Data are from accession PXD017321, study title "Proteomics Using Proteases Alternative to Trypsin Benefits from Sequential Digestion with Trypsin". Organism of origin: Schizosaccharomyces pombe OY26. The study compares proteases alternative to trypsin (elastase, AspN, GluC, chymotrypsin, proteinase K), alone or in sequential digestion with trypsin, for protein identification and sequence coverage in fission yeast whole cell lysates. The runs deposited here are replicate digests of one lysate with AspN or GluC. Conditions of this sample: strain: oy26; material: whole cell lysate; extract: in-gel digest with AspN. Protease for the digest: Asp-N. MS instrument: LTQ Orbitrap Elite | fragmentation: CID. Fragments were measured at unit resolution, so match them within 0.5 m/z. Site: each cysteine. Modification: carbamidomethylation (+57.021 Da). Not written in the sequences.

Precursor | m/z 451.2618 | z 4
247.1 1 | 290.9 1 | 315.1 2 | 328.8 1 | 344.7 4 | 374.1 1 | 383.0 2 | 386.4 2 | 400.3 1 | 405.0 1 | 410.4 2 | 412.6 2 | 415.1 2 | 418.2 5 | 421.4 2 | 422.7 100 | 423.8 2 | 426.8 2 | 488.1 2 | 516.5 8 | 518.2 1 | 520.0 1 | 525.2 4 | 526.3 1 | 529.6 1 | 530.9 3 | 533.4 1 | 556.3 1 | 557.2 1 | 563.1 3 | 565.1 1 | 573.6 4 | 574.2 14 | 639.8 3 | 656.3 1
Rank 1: DPKLAMDYAKLLKPKA 99%
Mods: none; Chemical formula: C83H140N20O22S; Theoretical neutral mass: 1801.0172 Da; Bond coverage: 5 of 15; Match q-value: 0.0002; Protein: Phospho-2-dehydro-3-deoxyheptonate aldolase, tyrosine-inhibited (aro4, Q9UT09); Protein positions: 77-92; Observed mass: 1801.018 Da; Residues whose order the peaks leave open: K3-A5, Y8-A16
Assignments: y9 3+ at 344.7 | y10 3+ at 383.0 | y9 2+ at 516.5 | b5 at 525.2 | b5 M+1 at 526.3 | y14 3+ at 530.9 | y15 3+ at 563.1 | y10 2+ at 574.2